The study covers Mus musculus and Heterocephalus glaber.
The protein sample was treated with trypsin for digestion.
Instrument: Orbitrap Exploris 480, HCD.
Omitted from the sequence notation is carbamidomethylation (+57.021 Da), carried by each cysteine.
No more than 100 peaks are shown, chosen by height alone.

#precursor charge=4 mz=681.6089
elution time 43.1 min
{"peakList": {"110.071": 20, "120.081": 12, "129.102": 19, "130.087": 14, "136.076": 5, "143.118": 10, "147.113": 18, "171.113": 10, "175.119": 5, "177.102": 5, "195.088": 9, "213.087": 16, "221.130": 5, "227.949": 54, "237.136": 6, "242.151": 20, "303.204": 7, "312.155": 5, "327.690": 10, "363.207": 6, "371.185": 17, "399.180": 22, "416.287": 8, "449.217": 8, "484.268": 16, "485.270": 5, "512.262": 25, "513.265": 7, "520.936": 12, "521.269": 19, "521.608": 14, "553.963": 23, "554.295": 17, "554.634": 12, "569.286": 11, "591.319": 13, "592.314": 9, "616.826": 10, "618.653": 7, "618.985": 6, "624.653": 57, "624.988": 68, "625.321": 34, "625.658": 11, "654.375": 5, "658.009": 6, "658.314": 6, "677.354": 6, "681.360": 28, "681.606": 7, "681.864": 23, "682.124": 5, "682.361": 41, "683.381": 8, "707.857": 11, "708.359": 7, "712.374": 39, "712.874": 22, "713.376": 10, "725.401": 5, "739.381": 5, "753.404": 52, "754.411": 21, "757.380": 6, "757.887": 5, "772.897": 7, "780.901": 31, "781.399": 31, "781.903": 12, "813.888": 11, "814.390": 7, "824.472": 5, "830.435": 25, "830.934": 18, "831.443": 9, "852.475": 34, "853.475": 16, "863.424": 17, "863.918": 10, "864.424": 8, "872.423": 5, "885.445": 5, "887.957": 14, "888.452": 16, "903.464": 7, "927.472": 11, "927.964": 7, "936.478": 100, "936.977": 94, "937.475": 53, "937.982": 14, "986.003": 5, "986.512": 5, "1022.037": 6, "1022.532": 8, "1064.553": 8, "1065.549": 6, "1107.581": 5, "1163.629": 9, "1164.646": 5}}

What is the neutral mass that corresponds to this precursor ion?
2722.406 Da, from (m/z − 1.00728) × 4.

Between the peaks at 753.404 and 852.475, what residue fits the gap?
The difference is 99.071, which corresponds to valine (V), residue mass 99.068.

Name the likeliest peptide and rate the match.
GFGHIGIAVPDVHSACKRFEELGVK (almost certain, 99%)

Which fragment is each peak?
Imm-H 110.071, Imm-F 120.081, y1-18 129.102, y1-17 130.087, int(IG-28) 143.118, y1 147.113, int(IG) 171.113, a2 177.102, int(GH) 195.088, int(PD) 213.087, int(VH) 237.136, int(GIA) 242.151, y3 303.204, int(VPD) 312.155, a4 371.185, b4 399.180, y4 416.287, int(PDVH) 449.217, a5 484.268, a5 13C 485.270, b5 512.262, b5 13C 513.265, y13^3 520.936, y13^3 13C 521.269, y13^3 13C2 521.608, y14^3 553.963, y14^3 13C 554.295, y14^3 13C2 554.634, b6 569.286, y16^3 624.653, y16^3 13C 624.988, y16^3 13C2 625.321, y16^3 13C3 625.658, p-17^4 677.354, p^4 681.606, y12^2 712.374, y12^2 13C 712.874, y12^2 13C2 713.376, b8 753.404, b8 13C 754.411, y13^2 780.901, y13^2 13C 781.399, y13^2 13C2 781.903, y14^2 830.435, y14^2 13C 830.934, y14^2 13C2 831.443, b9 852.475, b9 13C 853.475, y15^2 887.957, y15^2 13C 888.452, y16-18^2 927.472, y16^2 936.478, y16^2 13C 936.977, y16^2 13C2 937.475, y16^2 13C3 937.982, y17^2 986.003, y17^2 13C 986.512, b11 1064.553, b11 13C 1065.549, b12 1163.629

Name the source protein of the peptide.
Lactoylglutathione lyase (Glo1, G5B9F4, Heterocephalus glaber), residues 124 to 148.